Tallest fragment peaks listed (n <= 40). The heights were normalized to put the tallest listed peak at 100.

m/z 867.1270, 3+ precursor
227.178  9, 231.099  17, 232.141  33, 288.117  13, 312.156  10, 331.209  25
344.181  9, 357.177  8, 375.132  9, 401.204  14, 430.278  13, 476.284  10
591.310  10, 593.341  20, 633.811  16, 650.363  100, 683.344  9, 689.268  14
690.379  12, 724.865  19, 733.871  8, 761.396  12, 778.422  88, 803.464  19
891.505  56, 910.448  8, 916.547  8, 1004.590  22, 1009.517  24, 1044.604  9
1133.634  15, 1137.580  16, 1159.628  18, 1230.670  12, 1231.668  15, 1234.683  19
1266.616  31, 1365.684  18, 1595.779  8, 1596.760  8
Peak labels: y2+ +GR (232.141), y3+ +V (331.209), y4+ +V (430.278), y5+ +Y (593.341), y6+ +G (650.363), y7+ +Q (778.422), y8+ +I (891.505), y9+ +L (1004.590), y10+ +E (1133.634), y11+ +T (1234.683), b3+ +TGE (288.117), b4+ +L (401.204), b9+ (910.448), b10+ +V (1009.517), b12+ +GA (1137.580), b13+ +E (1266.616), b13++ (633.811), b14+ +V (1365.684), b14++ (683.344), b15++ +T (733.871), b16+ +E (1595.779), b8-H2O+ (761.396), b15-H2O++ (724.865), internal LL (227.178), internal TE (231.099), internal TEL (344.181), internal VGAE (357.177)
Sequence: TGELLGAHMVGAEVTELIQGYVVGR
Reliability: 99%
Formula: C114H187N31O36S
Error: +4.5 ppm
Explained intensity: 80%
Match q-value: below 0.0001
Protein: Dihydrolipoyl dehydrogenase (Pden_0611, A1AZM9)
Protein positions: 402-426
Protein's organism: Paracoccus denitrificans

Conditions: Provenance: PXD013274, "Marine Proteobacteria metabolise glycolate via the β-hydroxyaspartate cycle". The analysed material came from Paracoccus denitrificans PD1222. Recorded for this sample: strain: PD1222; material: cells; time: mid-exponential phase; extract: SDS lysate, tryptic peptides (SP3). The peptides result from digestion with trypsin. Analysis was carried out on Q Exactive.